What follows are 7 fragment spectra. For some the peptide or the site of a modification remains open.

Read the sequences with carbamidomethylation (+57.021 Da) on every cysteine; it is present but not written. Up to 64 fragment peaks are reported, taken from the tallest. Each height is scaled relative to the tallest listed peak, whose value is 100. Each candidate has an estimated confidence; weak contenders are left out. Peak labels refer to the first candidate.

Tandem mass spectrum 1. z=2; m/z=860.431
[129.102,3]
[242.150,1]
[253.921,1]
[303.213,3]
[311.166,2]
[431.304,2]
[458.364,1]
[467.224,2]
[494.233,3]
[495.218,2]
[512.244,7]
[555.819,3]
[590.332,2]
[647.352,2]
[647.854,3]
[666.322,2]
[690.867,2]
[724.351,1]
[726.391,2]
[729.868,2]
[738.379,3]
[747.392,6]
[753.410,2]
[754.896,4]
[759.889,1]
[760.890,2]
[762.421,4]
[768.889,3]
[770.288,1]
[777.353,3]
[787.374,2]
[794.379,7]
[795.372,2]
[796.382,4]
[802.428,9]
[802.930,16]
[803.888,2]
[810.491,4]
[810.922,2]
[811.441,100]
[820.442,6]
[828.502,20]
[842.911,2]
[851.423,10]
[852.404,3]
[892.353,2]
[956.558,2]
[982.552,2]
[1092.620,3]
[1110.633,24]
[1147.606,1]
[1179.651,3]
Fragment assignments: 303.213 [y2], 431.304 [y3], 828.502 [y7], 956.558 [y8], 1110.633 [y10], 555.819 [y10^2], 803.888 [y15^2], 242.150 [b3], 892.353 [b9], 787.374 [b15^2], 129.102 [y1-H2O], 810.491 [y7-H2O], 1092.620 [y10-H2O], 1179.651 [y11-H3PO4], 590.332 [y11-H3PO4^2], 647.352 [y12-H3PO4^2], 690.867 [y13-H3PO4^2], 726.391 [y14-H3PO4^2], 754.896 [y15-H3PO4^2], 795.372 [y15-NH3^2], 512.244 [b6-H3PO4], 666.322 [b8-H3PO4], 794.379 [b9-H3PO4], 811.441 [p-H3PO4^2], 851.423 [p-H2O^2], 494.233 [int(PGQPN)]
Call: LGASNS(ph)PGQPNSVKRK
Reliability: 99%
Molecular formula: C68H119N24O26P; Intensity explained: 72%; Bonds covered: 8 of 15; Protein: RNA-binding protein 25 (Rbm25, B2RY56); Protein positions: 667-682

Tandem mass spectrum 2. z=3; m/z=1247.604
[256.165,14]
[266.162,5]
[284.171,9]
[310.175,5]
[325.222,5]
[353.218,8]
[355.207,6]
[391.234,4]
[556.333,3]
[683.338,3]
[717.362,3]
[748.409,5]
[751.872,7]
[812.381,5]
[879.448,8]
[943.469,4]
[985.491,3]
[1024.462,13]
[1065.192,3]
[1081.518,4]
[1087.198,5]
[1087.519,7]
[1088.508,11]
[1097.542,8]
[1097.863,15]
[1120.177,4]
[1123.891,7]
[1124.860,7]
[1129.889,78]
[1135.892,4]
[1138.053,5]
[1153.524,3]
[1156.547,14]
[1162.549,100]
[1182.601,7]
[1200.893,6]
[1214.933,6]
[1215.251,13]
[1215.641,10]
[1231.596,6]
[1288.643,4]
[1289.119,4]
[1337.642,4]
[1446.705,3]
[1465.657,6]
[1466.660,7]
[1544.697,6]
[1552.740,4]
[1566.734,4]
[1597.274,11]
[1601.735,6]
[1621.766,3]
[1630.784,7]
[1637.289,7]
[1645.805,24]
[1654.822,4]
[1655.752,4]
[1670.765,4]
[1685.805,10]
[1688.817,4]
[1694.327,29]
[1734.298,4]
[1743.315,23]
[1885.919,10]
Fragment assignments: no assignments
Call: unidentified

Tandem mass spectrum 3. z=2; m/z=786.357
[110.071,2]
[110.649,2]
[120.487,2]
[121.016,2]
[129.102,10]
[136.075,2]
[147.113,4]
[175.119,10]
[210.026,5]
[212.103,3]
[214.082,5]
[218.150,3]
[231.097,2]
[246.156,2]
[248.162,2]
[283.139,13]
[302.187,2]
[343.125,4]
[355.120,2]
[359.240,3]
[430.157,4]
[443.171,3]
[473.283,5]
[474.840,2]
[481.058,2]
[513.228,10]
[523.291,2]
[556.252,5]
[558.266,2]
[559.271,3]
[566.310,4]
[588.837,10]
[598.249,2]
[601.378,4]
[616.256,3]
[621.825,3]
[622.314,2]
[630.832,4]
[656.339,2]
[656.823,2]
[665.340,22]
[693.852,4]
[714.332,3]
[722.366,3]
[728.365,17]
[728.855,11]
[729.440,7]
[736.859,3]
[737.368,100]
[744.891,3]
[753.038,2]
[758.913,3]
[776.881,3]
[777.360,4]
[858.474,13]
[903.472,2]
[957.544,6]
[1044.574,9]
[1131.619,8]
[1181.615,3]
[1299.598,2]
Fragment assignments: 175.119 [y1], 246.156 [y2], 359.240 [y3], 473.283 [y4], 601.378 [y5], 729.440 [y6], 858.474 [y7], 957.544 [y8], 1044.574 [y9], 1131.619 [y10], 566.310 [y10^2], 630.832 [y11^2], 714.332 [y12^2], 621.825 [y11-H2O^2], 622.314 [y11-NH3^2], 665.340 [y12-H3PO4^2], 693.852 [y13-H3PO4^2], 214.082 [b3-H3PO4], 343.125 [b4-H3PO4], 430.157 [b5-H3PO4], 616.256 [b7-H3PO4], 737.368 [p-H3PO4^2], 777.360 [p-H2O^2]
Call: SGS(ph)ESSVEQKNLAR
Reliability: 98%
Molecular formula: C59H103N20O28P; Intensity explained: 60%; Bonds covered: 12 of 13; Protein: Serine/arginine repetitive matrix protein 2 (Srrm2, Q8BTI8); Protein positions: 1473-1486

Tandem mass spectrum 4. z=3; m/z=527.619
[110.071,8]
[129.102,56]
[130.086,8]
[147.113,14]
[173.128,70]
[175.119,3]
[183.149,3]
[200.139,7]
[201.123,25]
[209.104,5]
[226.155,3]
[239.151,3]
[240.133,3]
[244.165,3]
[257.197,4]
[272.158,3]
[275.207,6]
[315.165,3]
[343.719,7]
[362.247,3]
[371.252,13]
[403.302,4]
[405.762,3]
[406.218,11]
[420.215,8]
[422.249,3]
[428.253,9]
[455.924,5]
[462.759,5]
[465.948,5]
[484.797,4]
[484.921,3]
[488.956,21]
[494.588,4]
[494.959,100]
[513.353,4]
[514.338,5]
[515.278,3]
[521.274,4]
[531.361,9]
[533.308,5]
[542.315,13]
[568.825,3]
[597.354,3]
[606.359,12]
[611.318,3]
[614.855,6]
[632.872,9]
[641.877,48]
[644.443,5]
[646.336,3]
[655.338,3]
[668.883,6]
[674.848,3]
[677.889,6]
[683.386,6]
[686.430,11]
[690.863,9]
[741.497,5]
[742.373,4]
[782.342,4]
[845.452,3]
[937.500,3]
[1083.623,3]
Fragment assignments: 147.113 [y1], 275.207 [y2], 403.302 [y3], 531.361 [y4], 644.443 [y5], 741.497 [y6], 371.252 [y6^2], 655.338 [y11^2], 690.863 [y12^2], 201.123 [b2], 272.158 [b3], 515.278 [b5], 129.102 [y1-H2O], 130.086 [y1-NH3], 257.197 [y2-H2O], 513.353 [y4-H2O], 514.338 [y4-NH3], 405.762 [y7-H3PO4^2], 484.797 [y9-H3PO4^2], 1083.623 [y10-H3PO4], 542.315 [y10-H3PO4^2], 606.359 [y11-H3PO4^2], 646.336 [y11-H2O^2], 641.877 [y12-H3PO4^2], 742.373 [b8-H3PO4], 420.215 [b9-H3PO4^2], 668.883 [b13-H3PO4^2], 173.128 [a2], 244.165 [a3], 494.959 [p-H3PO4^3], 200.139 [int(AK)], 315.165 [int(AKD)], 428.253 [int(LAKD)]
Call: SLAKDSAS(ph)PIQKKK
Reliability: 90%
Alternatives: SLAKDS(ph)ASPIQKKK (prob. 5%)
These differ only in where the modification sits.
Molecular formula: C65H118N19O24P; Intensity explained: 74%; Bonds covered: 9 of 13; Protein: Treacle protein (Tcof1, O08784); Protein positions: 1296-1309

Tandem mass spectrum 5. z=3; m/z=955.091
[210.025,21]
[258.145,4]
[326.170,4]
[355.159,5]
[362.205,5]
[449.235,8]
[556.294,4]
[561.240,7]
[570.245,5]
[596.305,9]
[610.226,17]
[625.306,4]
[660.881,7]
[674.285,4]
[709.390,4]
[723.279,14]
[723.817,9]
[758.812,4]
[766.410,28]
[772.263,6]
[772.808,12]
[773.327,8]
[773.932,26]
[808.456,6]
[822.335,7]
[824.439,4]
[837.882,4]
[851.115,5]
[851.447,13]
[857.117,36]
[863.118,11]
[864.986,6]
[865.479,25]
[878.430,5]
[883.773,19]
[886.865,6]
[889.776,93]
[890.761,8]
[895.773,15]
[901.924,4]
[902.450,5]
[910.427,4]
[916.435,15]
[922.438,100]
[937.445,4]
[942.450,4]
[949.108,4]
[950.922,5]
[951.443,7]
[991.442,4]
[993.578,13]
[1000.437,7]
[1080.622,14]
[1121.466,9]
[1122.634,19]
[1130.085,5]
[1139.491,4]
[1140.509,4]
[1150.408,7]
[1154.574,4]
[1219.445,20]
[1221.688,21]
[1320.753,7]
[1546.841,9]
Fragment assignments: 362.205 [y3], 449.235 [y4], 596.305 [y5], 709.390 [y6], 766.410 [y7], 865.479 [y8], 993.578 [y9], 1221.688 [y11], 1320.753 [y12], 660.881 [y12^2], 1546.841 [y14], 773.932 [y14^2], 772.263 [b12^2], 258.145 [y2-NH3], 864.986 [y16-H3PO4^2], 1140.509 [y20-NH3^2], 556.294 [b5-H3PO4], 1219.445 [b10-H3PO4], 610.226 [b10-H3PO4^2], 772.808 [b13-H3PO4^2], 886.865 [b15-H3PO4^2], 950.922 [b16-H3PO4^2], 922.438 [p-H3PO4^3], 326.170 [int(PEV)]
Call: S(ph)SRRSSS(ph)ELS(ph)PEVVEKVGLFSSQK
Reliability: 25%
Alternatives: SSRRS(ph)SS(ph)ELS(ph)PEVVEKVGLFSSQK (prob. 25%); SS(ph)RRSSS(ph)ELS(ph)PEVVEKVGLFSSQK (prob. 15%); SSRRSS(ph)S(ph)ELS(ph)PEVVEKVGLFSSQK (prob. 10%)
These differ only in where the modification sits.
Protein: Serine/arginine repetitive matrix protein 2 (Srrm2, Q8BTI8); Protein positions: 1334-1357

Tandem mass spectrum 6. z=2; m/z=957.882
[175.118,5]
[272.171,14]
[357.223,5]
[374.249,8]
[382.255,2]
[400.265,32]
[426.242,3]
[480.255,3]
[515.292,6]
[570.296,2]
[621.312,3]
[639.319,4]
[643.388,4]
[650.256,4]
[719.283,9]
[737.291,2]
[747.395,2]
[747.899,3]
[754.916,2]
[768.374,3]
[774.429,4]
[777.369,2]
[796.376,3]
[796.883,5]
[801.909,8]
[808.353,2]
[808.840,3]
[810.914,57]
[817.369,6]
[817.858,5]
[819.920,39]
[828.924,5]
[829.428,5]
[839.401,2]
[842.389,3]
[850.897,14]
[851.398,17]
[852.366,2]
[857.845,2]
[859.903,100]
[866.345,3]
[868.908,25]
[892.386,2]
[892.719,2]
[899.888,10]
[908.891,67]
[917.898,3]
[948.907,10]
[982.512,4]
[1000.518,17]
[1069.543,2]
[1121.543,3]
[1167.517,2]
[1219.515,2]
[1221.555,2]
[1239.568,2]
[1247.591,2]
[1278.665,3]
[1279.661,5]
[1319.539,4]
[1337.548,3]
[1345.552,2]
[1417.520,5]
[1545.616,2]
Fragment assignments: 175.118 [y1], 272.171 [y2], 400.265 [y3], 515.292 [y4], 643.388 [y5], 774.429 [y6], 1000.518 [y8], 1167.517 [y9], 357.223 [b3], 382.255 [y3-H2O], 982.512 [y8-H2O], 1069.543 [y9-H3PO4], 808.840 [y13-H3PO4^2], 426.242 [b4-H3PO4], 650.256 [b6-H3PO4], 1417.520 [b12-H3PO4], 1545.616 [b13-H3PO4], 908.891 [p-H3PO4^2]
Call: LSRS(ph)GS(ph)S(ph)PEMKDKPR
Reliability: 90%
Alternatives: LS(ph)RSGS(ph)S(ph)PEMKDKPR (prob. 5%)
These differ only in where the modification sits.
Molecular formula: C68H122N23O33P3S; Intensity explained: 31%; Bonds covered: 9 of 14; Protein: Serine/arginine repetitive matrix protein 2 (Srrm2, Q8BTI8); Protein positions: 1551-1565

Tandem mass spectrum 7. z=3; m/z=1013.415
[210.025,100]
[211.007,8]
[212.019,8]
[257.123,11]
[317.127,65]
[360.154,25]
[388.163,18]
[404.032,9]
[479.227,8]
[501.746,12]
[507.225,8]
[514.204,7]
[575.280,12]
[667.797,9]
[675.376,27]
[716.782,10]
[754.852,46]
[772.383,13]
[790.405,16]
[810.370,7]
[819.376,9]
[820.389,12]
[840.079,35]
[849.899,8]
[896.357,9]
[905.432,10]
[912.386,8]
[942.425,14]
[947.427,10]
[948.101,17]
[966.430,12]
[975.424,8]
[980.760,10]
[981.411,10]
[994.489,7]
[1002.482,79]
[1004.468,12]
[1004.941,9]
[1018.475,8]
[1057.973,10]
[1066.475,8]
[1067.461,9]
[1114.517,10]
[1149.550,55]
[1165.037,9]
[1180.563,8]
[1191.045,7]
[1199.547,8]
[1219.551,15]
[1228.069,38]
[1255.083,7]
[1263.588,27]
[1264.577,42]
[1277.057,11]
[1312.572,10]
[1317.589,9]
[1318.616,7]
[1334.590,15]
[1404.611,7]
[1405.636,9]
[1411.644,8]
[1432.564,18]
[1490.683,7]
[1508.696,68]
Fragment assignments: 675.376 [y6], 790.405 [y7], 905.432 [y8], 1002.482 [y9], 501.746 [y9^2], 1149.550 [y10], 575.280 [y10^2], 1264.577 [y11], 1411.644 [y12], 1508.696 [y13], 754.852 [y13^2], 317.127 [b3], 388.163 [b4], 1490.683 [y13-H2O], 810.370 [y14-NH3^2], 1057.973 [y19-H3PO4^2], 1114.517 [y20-H3PO4^2], 1165.037 [y21-H3PO4^2], 1277.057 [y23-H3PO4^2], 1312.572 [y24-H3PO4^2], 514.204 [b6-H3PO4], 1432.564 [b14-H3PO4], 716.782 [b14-H3PO4^2], 896.357 [b17-H3PO4^2], 980.760 [p-H3PO4^3], 257.123 [int(GQA)], 360.154 [int(PFD)], 507.225 [int(PFDF)]
Call: MGQAGS(ph)TIS(ph)NSHAQPFDFPDDSQNAKK
Reliability: 70%
Alternatives: MGQAGST(ph)IS(ph)NSHAQPFDFPDDSQNAKK (prob. 10%); MGQAGS(ph)TISNS(ph)HAQPFDFPDDSQNAKK (prob. 10%)
These differ only in where the modification sits.
Protein: Gap junction alpha-1 protein (Gja1, P23242); Protein positions: 320-346

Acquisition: Source species: Mus musculus. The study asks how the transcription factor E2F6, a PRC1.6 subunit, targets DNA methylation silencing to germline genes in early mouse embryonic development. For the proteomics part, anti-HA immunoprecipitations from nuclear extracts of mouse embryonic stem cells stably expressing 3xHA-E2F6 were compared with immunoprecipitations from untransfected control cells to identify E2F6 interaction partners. Mass spectrometer used: Q Exactive Plus.